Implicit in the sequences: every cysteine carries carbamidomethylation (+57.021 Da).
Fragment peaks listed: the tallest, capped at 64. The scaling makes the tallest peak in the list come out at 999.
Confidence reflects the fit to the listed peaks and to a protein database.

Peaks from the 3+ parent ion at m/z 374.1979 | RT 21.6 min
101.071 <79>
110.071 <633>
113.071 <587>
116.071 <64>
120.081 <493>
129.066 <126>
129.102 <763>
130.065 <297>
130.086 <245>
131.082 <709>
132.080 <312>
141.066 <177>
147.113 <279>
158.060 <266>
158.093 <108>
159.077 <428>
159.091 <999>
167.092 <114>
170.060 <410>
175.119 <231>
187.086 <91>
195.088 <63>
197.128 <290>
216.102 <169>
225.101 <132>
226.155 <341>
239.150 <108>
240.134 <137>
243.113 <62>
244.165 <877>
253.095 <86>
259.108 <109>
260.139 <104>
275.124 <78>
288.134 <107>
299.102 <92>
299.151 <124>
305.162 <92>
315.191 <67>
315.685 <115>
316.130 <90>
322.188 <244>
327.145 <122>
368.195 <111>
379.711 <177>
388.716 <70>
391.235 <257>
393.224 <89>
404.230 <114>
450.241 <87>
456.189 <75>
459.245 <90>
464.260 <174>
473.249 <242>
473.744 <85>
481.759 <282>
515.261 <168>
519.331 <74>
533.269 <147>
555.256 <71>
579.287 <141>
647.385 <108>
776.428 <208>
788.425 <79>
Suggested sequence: GTWEQKFPK, probability 0.99
Mods: none
Chemical formula: C53H77N13O14
Calculated mass: 1119.5713 Da
Mass error: +0.5 ppm
Bonds covered: 7 of 8
Species: Salmo salar
Measured neutral mass: 1119.572 Da
Order not fixed by the main ion series: G1-T2
Assignments:
- 101.071: immonium Q
- 120.081: immonium F
- 129.102: y1-H2O
- 130.086: y1-NH3
- 131.082: a2
- 141.066: b2-H2O
- 147.113: y1
- 159.077: b2
- 159.091: immonium W
- 226.155: y2-H2O
- 244.165: y2
- 260.139: internal TW-CO
- 288.134: internal TW
- 315.685: y5-NH3(2+)
- 316.130: internal WE
- 327.145: b3-H2O
- 368.195: precursor-H2O(3+)
- 379.711: y6-H2O(2+)
- 388.716: y6(2+)
- 391.235: y3
- 404.230: internal QKF
- 456.189: b4-H2O
- 473.249: y7-NH3(2+)
- 481.759: y7(2+)
- 519.331: y4
- 533.269: internal EQKF
- 647.385: y5
- 776.428: y6

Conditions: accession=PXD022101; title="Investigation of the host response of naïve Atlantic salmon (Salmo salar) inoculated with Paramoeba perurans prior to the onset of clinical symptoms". Organism of origin: Salmo salar. The digestion used trypsin. Fragmentation was carried out by HCD, with Q Exactive as the instrument.